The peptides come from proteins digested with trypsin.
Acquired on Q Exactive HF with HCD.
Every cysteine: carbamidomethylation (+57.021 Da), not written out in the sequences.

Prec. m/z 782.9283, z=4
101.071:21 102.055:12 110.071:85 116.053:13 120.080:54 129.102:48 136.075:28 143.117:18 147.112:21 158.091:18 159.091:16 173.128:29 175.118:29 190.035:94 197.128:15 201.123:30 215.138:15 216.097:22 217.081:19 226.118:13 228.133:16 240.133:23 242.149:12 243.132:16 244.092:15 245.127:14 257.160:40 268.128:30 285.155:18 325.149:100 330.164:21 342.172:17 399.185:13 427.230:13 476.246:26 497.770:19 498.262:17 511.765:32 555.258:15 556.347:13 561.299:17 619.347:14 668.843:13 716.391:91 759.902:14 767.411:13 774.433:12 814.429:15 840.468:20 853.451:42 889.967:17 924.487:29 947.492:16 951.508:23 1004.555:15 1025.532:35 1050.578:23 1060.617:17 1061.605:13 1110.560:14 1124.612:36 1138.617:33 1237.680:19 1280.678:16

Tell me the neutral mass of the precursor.
It comes to 3127.684 Da, via (m/z − 1.00728) × 4.

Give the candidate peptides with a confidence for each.
LSDKELQHAVSQLSIELVLTAHPTEITR
Estimated probability: 99%

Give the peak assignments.
175.118 y_1; 716.391 y_6; 853.451 y_7; 427.230 y_7^2; 285.155 y_7^3; 924.487 y_8; 1025.532 y_9; 1138.617 y_10; 1237.680 y_11; 840.468 y_15^2; 1004.555 y_18^2; 201.123 b_2; 814.429 b_7; 476.246 b_8^2; 511.765 b_9^2; 561.299 b_10^2; 668.843 b_12^2; 889.967 b_16^2; 158.091 y_1-NH3; 759.902 b_14-H2O^2; 173.128 a_2; 197.128 int(LT-H2O); 215.138 int(LT); 216.097 int(SQ); 242.149 int(LQ); 243.132 int(EL); 330.164 int(SIE); 101.071 Imm-Q; 102.055 Imm-E; 110.071 Imm-H